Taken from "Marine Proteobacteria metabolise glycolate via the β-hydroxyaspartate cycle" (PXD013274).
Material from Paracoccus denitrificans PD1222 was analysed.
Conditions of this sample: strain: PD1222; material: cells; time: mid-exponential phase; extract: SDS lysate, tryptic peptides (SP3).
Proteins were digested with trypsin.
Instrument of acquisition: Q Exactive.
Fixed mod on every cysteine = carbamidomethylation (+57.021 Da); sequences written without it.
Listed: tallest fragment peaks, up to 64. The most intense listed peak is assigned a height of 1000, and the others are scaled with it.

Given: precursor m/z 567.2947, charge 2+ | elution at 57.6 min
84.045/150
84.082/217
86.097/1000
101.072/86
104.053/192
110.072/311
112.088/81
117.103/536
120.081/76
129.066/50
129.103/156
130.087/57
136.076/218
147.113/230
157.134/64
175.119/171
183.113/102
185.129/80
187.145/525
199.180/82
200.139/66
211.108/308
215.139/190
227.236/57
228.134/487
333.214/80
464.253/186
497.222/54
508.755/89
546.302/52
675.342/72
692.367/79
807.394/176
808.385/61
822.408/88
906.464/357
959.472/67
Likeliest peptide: VQVDDIMSVK
Certainty: near certain
Formula: C48H84N12O17S
Monoisotopic mass: 1132.5798 Da
Error: -4.4 ppm
Matched intensity: 58%
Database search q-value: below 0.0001
Source protein: MiaB-like tRNA modifying enzyme (Pden_0396, A1AZ16)
Taxon: Paracoccus denitrificans
Measured neutral mass: 1132.575 Da
Labelled peaks:
147.113,y(1)
333.214,y(3)
464.253,y(4)
692.367,y(6)
807.394,y(7)
906.464,y(8)
228.134,b(2)
129.103,y(1)-H2O
130.087,y(1)-NH3
675.342,y(6)-NH3
508.755,y(9)-H2O++
211.108,b(2)-NH3
200.139,a(2)
84.045,Q-NH3 immonium
84.082,K-NH3 immonium
86.097,L/I immonium
101.072,Q immonium
104.053,M immonium